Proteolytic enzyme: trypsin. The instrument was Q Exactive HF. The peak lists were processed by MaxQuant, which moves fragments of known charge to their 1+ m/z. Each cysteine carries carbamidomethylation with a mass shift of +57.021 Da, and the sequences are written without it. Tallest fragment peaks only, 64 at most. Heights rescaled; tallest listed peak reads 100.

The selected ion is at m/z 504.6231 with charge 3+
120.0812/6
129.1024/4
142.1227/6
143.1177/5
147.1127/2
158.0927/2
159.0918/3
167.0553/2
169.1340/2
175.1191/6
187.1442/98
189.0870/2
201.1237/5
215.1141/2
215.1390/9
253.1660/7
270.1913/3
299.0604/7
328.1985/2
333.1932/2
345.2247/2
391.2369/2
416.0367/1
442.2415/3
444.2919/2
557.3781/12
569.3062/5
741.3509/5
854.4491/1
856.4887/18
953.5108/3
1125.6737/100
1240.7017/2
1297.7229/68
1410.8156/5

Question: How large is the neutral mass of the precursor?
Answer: It comes to 1510.847 Da, via (m/z − 1.00728) × 3.

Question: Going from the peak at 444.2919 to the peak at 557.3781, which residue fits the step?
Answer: A gap of 113.0862 fits leucine or isoleucine (L/I), residue mass 113.0841.

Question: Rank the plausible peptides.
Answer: TIGDIRPSDLVLGR
Confidence: secure

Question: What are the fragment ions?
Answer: [(158.0927, "y1-NH3"), (175.1191, "y1"), (187.1442, "a2"), (215.1141, "y2-NH3"), (215.1390, "b2"), (270.1913, "internal-IR"), (328.1985, "y3-NH3"), (345.2247, "y3"), (442.2415, "internal-GDIR"), (444.2919, "y4"), (557.3781, "y5"), (856.4887, "y8"), (1125.6737, "y10"), (1240.7017, "y11"), (1297.7229, "y12"), (1410.8156, "y13")]

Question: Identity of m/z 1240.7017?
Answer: The annotation at m/z 1240.7017 is y11, which stands for the last 11 residues (DIRPSDLVLGR), charge 1+.